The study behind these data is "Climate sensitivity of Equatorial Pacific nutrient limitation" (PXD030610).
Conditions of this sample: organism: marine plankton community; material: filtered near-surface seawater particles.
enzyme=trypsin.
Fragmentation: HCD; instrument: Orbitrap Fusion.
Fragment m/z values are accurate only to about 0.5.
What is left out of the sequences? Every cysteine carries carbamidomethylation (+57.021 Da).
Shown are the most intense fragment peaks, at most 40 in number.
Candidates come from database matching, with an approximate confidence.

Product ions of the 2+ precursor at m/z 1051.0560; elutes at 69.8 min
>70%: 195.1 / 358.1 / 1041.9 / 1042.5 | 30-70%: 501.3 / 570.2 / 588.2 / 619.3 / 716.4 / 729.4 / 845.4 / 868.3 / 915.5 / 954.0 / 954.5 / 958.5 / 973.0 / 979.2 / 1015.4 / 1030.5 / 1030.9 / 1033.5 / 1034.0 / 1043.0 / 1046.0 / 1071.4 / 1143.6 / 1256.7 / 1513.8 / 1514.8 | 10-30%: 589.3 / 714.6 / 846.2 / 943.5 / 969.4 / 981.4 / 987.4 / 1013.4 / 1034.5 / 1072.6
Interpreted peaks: none
Best candidate: none found
Precursor neutral mass: 2100.097 Da